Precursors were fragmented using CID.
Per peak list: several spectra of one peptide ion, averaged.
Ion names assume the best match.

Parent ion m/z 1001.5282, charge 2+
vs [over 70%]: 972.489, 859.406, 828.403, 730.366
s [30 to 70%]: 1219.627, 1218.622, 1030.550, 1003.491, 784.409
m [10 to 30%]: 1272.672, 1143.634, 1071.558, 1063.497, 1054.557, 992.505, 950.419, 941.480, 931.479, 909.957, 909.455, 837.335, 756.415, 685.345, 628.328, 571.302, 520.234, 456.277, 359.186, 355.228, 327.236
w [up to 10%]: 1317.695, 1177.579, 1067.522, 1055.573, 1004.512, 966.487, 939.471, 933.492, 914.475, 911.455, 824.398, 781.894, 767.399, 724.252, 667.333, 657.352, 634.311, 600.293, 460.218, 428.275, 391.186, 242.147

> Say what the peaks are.
391.186 y3+
520.234 y4+
730.366 y6+
859.406 y7+
972.489 y8+
1071.558 y9+
1218.622 y10+
1317.695 y11+
824.398 y15++
909.455 y17++
242.147 b3+
355.228 b4+
456.277 b5+
571.302 b6+
628.328 b7+
685.345 b8+
784.409 b9+
931.479 b10+
1030.550 b11+
1143.634 b12+
1272.672 b13+
667.333 b8-H2O+
327.236 a4+
657.352 a8+
756.415 a9+
992.505 precursor-H2O++
909.957 y17++ 13C
1219.627 y10+ 13C

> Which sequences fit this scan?
ALGLTDGGVFVLEPLESER
ID confidence: 99%

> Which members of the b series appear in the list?
b3, b4, b5, b6, b7, b8, b9, b10, b11, b12 and b13.

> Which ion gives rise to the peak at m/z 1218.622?
m/z 1218.622 is due to y10+, that is, the last 10 residues (FVLEPLESER), charge 1+.

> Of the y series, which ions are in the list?
y3, y4, y6, y7, y8, y9, y10, y11, y15 and y17.